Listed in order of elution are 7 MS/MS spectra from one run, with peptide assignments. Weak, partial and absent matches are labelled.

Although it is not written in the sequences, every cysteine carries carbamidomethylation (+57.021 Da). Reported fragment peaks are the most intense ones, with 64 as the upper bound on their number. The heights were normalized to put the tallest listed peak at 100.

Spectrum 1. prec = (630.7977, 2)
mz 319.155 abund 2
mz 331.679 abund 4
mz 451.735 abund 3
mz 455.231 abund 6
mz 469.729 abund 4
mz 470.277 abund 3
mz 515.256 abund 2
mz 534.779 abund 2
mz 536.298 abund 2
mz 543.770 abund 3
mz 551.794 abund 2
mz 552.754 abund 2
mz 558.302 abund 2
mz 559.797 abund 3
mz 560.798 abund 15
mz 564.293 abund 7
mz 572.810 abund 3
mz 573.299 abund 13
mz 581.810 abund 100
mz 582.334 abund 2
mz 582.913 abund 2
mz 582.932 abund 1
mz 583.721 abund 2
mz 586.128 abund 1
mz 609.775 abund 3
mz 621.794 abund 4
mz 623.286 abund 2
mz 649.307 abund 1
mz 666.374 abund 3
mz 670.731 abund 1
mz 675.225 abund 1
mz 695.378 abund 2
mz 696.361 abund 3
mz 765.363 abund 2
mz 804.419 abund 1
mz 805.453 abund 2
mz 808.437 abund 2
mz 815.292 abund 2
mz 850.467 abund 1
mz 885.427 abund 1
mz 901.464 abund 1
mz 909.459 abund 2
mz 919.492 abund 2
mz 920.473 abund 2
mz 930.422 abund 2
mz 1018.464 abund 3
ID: S(+79.97)RSPSHTRPR (very low); else SRS(+79.97)PSHTRPR (very low)
Too few site-determining ions to place the modification firmly.
Observed mass: 1259.581 Da
Matched peaks (first sequence): {"y5": 666.374, "y7": 850.467, "y8-H2O": 919.492, "y8-NH3": 920.473, "precursor-H3PO4^2": 581.810, "precursor-H2O^2": 621.794}

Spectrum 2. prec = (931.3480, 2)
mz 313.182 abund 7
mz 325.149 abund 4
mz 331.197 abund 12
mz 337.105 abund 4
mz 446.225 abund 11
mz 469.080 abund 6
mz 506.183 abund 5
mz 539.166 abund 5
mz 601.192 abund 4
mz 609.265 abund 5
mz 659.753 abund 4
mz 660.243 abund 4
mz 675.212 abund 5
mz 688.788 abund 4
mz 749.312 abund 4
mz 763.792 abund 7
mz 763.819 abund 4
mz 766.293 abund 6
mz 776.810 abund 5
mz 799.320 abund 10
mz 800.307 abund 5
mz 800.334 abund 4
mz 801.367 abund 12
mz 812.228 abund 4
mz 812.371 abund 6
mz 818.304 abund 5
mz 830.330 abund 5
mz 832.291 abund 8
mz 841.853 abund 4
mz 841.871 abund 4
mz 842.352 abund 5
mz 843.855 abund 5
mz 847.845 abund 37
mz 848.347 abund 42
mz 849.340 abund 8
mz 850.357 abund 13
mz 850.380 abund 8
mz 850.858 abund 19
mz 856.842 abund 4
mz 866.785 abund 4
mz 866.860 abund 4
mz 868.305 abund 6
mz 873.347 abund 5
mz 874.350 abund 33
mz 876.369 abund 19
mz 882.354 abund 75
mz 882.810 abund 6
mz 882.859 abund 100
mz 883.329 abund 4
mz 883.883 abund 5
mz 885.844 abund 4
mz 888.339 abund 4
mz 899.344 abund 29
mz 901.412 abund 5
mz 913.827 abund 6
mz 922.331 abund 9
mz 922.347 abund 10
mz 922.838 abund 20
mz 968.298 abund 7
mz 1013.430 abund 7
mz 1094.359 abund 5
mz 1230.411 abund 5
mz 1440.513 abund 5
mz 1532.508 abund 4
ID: S(+79.97)PASCHEHPM(+15.99)ADDPSK (very high)
Mods: phosphorylation on S1 and oxidation on M10
Precursor mass error: +0.3 ppm
Explained intensity: 60%
Observed mass: 1860.681 Da
Order not fixed by the main ion series: S4-E7, P9-M10, A11-D12, P14-K16
Matched peaks: {"y3": 331.197, "y4": 446.225, "y8": 876.369, "y9": 1013.430, "y13^2": 763.792, "y14^2": 799.320, "y15^2": 847.845, "b10": 1230.411, "y3-H2O": 313.182, "y8-CH4SO": 812.371, "b4-H3PO4": 325.149, "b8-H3PO4": 888.339, "b8-H2O": 968.298, "b12-H3PO4^2": 659.753, "precursor-H3PO4^2": 882.354, "precursor-CH4SO^2": 899.344, "precursor-H2O^2": 922.347, "precursor-NH3^2": 922.838, "y15^2+i": 848.347, "precursor-H3PO4^2+i": 882.859}

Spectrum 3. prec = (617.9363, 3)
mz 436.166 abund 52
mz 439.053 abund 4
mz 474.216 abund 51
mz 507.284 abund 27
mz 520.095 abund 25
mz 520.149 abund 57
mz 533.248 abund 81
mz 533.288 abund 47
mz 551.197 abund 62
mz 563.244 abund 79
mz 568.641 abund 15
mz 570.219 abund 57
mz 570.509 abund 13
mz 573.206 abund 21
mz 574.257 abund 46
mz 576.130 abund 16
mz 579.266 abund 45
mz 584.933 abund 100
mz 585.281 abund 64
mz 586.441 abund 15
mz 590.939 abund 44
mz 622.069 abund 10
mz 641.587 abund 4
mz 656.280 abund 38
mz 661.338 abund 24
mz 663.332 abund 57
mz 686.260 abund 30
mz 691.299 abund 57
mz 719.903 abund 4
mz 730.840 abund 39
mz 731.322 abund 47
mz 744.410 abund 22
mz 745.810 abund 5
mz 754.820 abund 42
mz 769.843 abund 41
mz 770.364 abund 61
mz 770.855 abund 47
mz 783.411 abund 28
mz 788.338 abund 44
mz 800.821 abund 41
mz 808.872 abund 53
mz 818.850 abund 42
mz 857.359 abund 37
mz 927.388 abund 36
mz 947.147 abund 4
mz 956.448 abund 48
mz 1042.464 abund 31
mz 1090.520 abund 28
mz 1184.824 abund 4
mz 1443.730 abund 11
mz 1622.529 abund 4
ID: SKEESSGT(+79.97)PAHQMNLR (moderate); else SKEES(+79.97)SGTPAHQMNLR (very low); else SKEESS(+79.97)GTPAHQMNLR (very low)
Too few site-determining ions to place the modification firmly.
Observed mass: 1850.787 Da
Matched peaks (first sequence): {"y4": 533.288, "y5": 661.338, "y9^2": 574.257, "y14^2": 818.850, "b4": 474.216, "y13-NH3^2": 745.810, "y14-H3PO4^2": 769.843, "b8-H3PO4": 788.338, "b10-H3PO4": 956.448, "precursor-H3PO4^3": 585.281}

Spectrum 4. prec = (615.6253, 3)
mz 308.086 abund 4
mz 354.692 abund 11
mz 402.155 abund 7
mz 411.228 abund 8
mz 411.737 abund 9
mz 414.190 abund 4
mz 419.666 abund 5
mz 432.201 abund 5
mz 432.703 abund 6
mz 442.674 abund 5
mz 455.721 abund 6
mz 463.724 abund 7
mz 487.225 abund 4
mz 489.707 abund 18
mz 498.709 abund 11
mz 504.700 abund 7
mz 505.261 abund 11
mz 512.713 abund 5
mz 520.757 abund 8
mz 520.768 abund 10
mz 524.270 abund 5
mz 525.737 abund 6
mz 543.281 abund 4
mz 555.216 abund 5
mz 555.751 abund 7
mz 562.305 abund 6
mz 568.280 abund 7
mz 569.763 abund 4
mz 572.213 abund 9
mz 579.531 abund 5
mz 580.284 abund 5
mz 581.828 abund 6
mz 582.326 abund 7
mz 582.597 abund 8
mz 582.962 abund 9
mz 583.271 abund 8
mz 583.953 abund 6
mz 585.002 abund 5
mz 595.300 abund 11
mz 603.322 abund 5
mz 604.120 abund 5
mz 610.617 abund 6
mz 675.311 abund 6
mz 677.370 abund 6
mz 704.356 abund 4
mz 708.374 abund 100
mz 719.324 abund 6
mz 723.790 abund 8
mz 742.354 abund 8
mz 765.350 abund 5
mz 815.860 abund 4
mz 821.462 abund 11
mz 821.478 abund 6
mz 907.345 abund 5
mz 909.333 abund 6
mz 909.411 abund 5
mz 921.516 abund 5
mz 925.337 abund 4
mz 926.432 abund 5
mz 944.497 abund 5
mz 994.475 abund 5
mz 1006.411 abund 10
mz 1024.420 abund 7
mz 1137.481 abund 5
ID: M(+15.99)SKPGS(+79.97)PGSVIPAQAHGK (low); else M(+15.99)S(+79.97)KPGSPGSVIPAQAHGK (very low)
Too few site-determining ions to place the modification firmly.
Observed mass: 1843.854 Da
Matched peaks (first sequence): {"y7": 708.374, "y7^2": 354.692, "y8": 821.462, "y8^2": 411.228, "b8^2": 419.666, "b9": 925.337, "b10": 1024.420, "b10^2": 512.713, "b11": 1137.481, "b9-H2O": 907.345, "b9-H3PO4^2": 414.190, "b10-H3PO4": 926.432, "b10-H2O": 1006.411, "b10-H3PO4^2": 463.724, "precursor-H3PO4^3": 582.962}

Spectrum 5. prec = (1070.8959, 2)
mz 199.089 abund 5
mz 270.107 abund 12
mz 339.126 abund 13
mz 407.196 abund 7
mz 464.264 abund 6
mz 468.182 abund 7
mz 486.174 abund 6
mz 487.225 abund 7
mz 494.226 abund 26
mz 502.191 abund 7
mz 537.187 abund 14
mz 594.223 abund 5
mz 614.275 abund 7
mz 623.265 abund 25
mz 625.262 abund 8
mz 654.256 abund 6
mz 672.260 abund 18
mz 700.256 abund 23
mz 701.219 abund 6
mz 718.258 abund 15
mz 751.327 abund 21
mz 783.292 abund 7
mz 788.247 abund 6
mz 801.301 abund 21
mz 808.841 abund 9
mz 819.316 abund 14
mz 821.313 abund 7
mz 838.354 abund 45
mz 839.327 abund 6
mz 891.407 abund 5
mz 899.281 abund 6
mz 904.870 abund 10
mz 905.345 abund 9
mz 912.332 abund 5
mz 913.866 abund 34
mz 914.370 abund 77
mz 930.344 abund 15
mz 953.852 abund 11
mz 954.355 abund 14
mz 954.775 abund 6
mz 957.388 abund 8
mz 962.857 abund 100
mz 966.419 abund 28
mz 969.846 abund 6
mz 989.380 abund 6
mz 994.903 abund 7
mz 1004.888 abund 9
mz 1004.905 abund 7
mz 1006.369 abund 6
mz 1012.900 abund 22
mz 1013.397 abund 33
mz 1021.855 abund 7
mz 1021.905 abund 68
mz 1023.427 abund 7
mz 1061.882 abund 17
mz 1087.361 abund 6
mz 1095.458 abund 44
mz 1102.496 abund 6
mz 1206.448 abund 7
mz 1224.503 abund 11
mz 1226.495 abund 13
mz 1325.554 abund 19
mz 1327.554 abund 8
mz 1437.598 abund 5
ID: ESPDGS(+79.97)YTEEQSQESEMK (very high)
Mods: phosphorylation on S6
Precursor mass error: -2.6 ppm
Explained intensity: 56%
Observed mass: 2139.777 Da
Order not fixed by the main ion series: P3-G5, S6-Y7, E16-K18
Matched peaks: {"y3": 407.196, "y4": 494.226, "y5": 623.265, "y6": 751.327, "y7": 838.354, "y8": 966.419, "y9": 1095.458, "y10": 1224.503, "y11": 1325.554, "y16^2": 962.857, "y17^2": 1006.369, "b5": 486.174, "y15-H2O^2": 905.345, "y16-H3PO4^2": 913.866, "y16-H2O^2": 953.852, "y16-NH3^2": 954.355, "y17-H3PO4^2": 957.388, "b5-H2O": 468.182, "b7-H3PO4": 718.258, "b8-H3PO4": 819.316, "b8-H2O": 899.281, "precursor-H3PO4^2": 1021.905, "precursor-H2O^2": 1061.882, "int(PDG)": 270.107, "int(PDGS(+79.97)YT)": 701.219}

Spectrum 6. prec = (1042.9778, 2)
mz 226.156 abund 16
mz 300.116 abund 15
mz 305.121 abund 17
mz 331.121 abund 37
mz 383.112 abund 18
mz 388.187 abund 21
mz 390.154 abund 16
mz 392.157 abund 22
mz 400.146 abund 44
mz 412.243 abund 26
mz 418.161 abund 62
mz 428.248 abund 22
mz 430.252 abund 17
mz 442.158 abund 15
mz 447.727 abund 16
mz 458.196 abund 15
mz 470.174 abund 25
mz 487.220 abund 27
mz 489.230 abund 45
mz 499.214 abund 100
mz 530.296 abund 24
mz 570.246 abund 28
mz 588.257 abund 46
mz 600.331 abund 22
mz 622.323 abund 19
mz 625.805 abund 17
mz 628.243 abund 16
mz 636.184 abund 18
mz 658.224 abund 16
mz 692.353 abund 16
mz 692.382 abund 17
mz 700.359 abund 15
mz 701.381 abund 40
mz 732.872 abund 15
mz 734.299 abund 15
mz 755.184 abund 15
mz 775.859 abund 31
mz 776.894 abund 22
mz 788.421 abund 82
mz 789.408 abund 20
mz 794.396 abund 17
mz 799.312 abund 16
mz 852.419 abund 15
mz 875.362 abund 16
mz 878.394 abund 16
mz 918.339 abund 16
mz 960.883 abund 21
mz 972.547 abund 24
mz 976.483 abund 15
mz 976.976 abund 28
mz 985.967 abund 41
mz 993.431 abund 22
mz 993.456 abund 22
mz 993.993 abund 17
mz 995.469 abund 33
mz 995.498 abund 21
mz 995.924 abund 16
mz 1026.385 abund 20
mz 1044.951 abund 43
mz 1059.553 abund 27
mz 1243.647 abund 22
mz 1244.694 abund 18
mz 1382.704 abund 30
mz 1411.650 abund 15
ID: TDNSVASS(+79.97)PSSAISTATPSPK (moderate); else TDNSVAS(+79.97)SPSSAISTATPSPK (very low)
Too few site-determining ions to place the modification firmly.
Observed mass: 2083.941 Da
Matched peaks (first sequence): {"y4": 428.248, "y6": 600.331, "y7": 701.381, "y8": 788.421, "y10": 972.547, "y11": 1059.553, "y11^2": 530.296, "y13": 1243.647, "y13^2": 622.323, "b3": 331.121, "b4": 418.161, "b6": 588.257, "b10": 1026.385, "y2-H2O": 226.156, "y15-H3PO4^2": 700.359, "y16-H2O^2": 775.859, "b4-H2O": 400.146, "b5-H2O": 499.214, "b6-H2O": 570.246, "precursor-H3PO4^2": 993.993}

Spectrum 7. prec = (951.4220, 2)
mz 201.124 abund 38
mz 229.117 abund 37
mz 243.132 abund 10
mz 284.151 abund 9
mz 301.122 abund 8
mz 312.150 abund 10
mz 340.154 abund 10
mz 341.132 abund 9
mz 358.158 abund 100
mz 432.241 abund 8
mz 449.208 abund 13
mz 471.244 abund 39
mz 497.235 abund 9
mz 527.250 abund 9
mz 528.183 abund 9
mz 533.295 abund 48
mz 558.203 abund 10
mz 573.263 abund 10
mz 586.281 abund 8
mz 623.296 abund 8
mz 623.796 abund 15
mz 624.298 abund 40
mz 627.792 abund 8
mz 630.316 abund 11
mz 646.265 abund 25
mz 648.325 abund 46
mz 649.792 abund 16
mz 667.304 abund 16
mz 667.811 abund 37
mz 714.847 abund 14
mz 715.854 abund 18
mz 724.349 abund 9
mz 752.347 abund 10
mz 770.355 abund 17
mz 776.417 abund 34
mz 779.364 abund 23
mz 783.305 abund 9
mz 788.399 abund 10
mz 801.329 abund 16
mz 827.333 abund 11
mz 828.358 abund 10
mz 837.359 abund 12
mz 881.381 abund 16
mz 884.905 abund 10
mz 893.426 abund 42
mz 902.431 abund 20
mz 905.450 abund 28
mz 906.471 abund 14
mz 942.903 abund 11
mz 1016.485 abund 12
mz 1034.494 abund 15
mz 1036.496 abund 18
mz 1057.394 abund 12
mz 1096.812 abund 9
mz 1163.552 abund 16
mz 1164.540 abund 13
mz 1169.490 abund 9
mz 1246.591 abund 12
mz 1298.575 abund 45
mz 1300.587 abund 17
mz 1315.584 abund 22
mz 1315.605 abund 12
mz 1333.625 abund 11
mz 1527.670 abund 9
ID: DIEIST(+79.97)EEEKDTGDLK (high); else DIEIS(+79.97)TEEEKDTGDLK (very low)
Too few site-determining ions to place the modification firmly.
Mods: phosphorylation on T6
Precursor mass error: +5.5 ppm
Explained intensity: 51%
Observed mass: 1900.829 Da
Order not fixed by the main ion series: D1-I2, S5-T6, G13-K16
Matched peaks (first sequence): {"y4": 432.241, "y5": 533.295, "y6": 648.325, "y7": 776.417, "y8": 905.450, "y9": 1034.494, "y10": 1163.552, "y14^2": 837.359, "b2": 229.117, "b3": 358.158, "b4": 471.244, "y6-H2O": 630.316, "y9-H2O": 1016.485, "y10-H2O^2": 573.263, "y11-H3PO4": 1246.591, "y11-H3PO4^2": 623.796, "y12-H3PO4": 1333.625, "y12-H3PO4^2": 667.304, "y13-NH3": 1527.670, "y14-H2O^2": 828.358, "y15-H2O^2": 884.905, "b3-H2O": 340.154, "b7-H3PO4": 770.355, "a2": 201.124, "precursor-H3PO4^2": 902.431, "precursor-NH3^2": 942.903, "int(IE)": 243.132}

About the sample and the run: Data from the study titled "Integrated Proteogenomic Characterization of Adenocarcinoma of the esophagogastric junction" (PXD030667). Species of origin: Homo sapiens. Proteogenomic study of adenocarcinoma of the esophagogastric junction (AEG), profiling the proteome and phosphoproteome of tumor tissues and paired normal adjacent tissues from 103 untreated patients. Tumor versus normal differences and proteomic subtypes of tumors were examined. The digestion used trypsin. The instrument was autoflex.